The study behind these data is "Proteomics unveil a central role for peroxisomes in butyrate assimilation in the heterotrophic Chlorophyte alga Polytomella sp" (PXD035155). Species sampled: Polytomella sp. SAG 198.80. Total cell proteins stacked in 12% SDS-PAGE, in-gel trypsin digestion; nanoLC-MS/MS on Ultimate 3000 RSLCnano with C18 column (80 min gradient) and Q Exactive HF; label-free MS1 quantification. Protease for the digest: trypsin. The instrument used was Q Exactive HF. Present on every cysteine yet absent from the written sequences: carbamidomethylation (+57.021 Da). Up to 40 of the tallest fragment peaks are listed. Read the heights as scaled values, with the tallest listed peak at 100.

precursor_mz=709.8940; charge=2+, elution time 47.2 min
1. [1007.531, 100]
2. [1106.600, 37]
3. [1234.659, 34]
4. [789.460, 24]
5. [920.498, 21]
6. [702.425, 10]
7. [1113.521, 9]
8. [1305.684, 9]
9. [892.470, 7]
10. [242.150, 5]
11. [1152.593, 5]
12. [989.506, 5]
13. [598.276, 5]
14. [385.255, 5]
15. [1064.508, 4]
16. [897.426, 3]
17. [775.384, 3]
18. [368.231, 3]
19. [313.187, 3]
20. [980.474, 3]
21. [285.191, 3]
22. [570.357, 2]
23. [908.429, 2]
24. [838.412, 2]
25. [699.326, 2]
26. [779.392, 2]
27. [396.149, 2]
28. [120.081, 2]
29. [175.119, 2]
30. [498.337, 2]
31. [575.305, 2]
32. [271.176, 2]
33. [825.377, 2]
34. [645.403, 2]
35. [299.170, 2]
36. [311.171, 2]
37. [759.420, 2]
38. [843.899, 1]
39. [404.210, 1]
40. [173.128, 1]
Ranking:
#1 LAGAVSMSGFLPLR (confidence 99%)
Mods: none | Backbone bonds with an ion: 12 of 13 | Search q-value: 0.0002 | From protein: Phospholipase/carboxylesterase/thioesterase domain-containing protein (PPAR00522_LOCUS14008, A0A7S0V353) | Location: 177-190 | Precursor neutral mass: 1417.773 Da | Order not shown by the fragments: P12-L13
Annotated peaks:
y1 +R: 175.119
y3 +PL: 385.255
y4 +L: 498.337
y5 +F: 645.403
y6 +G: 702.425
y7 +S: 789.460
y8 +M: 920.498
y9 +S: 1007.531
y10 +V: 1106.600
y12 +GA: 1234.659
y13 +A: 1305.684
b3 +LAG: 242.150
b4 +A: 313.187
y2-NH3: 271.176
y3-NH3: 368.231
a4: 285.191
int. AGAV: 299.170
F immonium: 120.081